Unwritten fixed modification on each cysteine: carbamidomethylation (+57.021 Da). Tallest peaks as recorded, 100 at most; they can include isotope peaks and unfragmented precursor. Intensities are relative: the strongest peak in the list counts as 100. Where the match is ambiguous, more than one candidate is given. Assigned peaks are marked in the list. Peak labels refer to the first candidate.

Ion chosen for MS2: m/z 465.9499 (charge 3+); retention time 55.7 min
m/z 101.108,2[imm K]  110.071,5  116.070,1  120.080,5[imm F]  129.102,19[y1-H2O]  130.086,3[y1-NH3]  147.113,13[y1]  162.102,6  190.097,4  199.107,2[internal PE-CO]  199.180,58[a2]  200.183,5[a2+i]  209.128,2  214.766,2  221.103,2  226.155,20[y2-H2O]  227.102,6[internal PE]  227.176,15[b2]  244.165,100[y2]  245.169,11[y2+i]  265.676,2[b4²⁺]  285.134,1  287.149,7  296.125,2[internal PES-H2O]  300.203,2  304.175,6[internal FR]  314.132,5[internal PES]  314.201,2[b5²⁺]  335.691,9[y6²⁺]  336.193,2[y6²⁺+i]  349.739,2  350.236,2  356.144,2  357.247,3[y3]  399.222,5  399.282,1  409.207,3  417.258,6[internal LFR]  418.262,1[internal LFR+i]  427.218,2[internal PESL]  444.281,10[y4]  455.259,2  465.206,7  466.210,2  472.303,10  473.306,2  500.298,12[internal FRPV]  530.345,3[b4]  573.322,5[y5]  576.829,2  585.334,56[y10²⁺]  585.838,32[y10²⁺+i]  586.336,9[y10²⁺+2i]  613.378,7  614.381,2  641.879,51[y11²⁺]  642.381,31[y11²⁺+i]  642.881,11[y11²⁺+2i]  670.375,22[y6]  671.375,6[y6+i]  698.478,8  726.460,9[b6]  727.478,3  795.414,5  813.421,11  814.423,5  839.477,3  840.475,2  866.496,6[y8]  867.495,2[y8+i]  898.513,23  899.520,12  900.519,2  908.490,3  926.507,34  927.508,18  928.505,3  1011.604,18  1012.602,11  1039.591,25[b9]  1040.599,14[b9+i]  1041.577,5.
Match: ILFRPVPESLPK
Posterior probability: 0.99
Alternatives: none
PTMs: none
Mass error: -0.5 ppm
Matched intensity: 71%
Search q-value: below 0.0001
Protein: Prohibitin (100114121, A0A7M7QX96)
Observed mass: 1394.828 Da
Order not shown by the fragments: F3-R4

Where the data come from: Species: Nasonia vitripennis. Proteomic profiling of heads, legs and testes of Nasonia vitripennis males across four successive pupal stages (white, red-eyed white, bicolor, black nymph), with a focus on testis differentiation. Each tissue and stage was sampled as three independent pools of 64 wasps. enzyme=trypsin. Recorded on Q Exactive HF.